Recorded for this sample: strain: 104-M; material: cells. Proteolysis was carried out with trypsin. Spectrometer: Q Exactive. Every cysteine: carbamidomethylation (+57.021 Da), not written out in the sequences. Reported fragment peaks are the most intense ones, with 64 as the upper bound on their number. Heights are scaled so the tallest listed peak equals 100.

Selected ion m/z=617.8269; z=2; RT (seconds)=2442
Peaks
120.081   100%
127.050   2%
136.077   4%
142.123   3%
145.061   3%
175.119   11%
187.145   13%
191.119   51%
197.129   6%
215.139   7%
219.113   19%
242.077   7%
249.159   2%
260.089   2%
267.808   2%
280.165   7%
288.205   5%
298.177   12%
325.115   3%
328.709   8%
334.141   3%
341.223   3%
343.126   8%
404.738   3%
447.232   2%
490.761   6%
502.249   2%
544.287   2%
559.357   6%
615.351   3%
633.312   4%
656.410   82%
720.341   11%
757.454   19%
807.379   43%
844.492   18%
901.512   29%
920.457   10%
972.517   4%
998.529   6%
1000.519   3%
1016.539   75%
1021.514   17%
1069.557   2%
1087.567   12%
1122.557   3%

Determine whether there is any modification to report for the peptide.
Yes. Modification list: deamidation on N3.

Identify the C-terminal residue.
R, arginine.

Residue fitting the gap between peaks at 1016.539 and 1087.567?
For a gap of 71.028, the match is alanine (A), with residue mass 71.037.

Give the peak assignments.
120.08 [Imm-F] | 127.05 [internal GS-H2O] | 145.06 [internal GS] | 175.12 [y1] | 191.12 [a2] | 219.11 [b2] | 242.08 [internal N(deam)GS-H2O] | 260.09 [internal N(deam)GS] | 288.21 [y2] | 328.71 [y6++] | 334.14 [b3] | 544.29 [y11++] | 559.36 [y5] | 656.41 [y6] | 757.45 [y7] | 844.49 [y8] | 901.51 [y9] | 998.53 [y10-H2O] | 1016.54 [y10] | 1069.56 [y11-H2O] | 1087.57 [y11]

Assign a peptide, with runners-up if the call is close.
FAN(deam)GSTPTAVLR (prob. 99%)

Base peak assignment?
At m/z 120.081 the ion is Imm-F, which denotes the immonium ion of phenylalanine.